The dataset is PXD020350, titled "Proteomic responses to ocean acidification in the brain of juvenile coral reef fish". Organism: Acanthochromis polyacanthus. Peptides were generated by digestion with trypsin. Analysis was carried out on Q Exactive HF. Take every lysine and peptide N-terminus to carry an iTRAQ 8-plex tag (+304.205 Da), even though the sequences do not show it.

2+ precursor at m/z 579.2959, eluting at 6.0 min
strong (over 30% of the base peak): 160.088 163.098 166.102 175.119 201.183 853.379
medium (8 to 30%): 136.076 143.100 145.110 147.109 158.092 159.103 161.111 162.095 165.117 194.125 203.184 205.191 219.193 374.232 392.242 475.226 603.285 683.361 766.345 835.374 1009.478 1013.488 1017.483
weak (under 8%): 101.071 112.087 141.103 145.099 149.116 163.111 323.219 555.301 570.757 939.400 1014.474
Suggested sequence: SYQANDR
Assignment confidence: 98%
PTMs: only the fixed ones
Formula: C41[13C]7H76N15[15N]O17
Precursor mass error: -0.6 ppm
Share of listed intensity explained: 24%
Cleavages seen: 4 of 6
Protein: Synaptosomal-associated protein 29 (A0A3Q1EKN3)
Species: Acanthochromis polyacanthus
Labelled peaks:
m/z 101.071: immonium Q
m/z 112.087: immonium R-NH3
m/z 136.076: immonium Y
m/z 158.092: y1-NH3
m/z 175.119: y1
m/z 392.242: b1
m/z 475.226: y4
m/z 555.301: b2
m/z 603.285: y5
m/z 683.361: b3
m/z 766.345: y6